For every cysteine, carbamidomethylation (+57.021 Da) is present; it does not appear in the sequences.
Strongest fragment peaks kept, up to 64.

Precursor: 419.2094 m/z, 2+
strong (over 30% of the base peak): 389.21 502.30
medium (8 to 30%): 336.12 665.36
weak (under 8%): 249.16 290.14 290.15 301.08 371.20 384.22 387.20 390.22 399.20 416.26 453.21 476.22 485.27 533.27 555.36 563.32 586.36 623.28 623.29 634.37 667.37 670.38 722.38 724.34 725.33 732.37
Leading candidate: DGYLVDR
Confidence: very strong, 99%
Next best: none
Molecular formula: C36H56N10O13; Monoisotopic mass: 836.4028 Da; Precursor error: +1.7 ppm; Intensity explained: 77%; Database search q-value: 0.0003; Precursor neutral mass: 836.404 Da; Order taken from the database: D6-R7
Fragment assignments:
290.14 y2
336.12 b3
371.20 y3-H2O
389.21 y3
485.27 y4-NH3
502.30 y4
665.36 y5
722.38 y6

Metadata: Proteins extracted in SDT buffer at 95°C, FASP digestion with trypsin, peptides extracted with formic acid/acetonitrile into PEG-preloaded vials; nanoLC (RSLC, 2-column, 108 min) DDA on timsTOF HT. Proteolysis was carried out with trypsin. The mass spectrometer was timsTOF HT.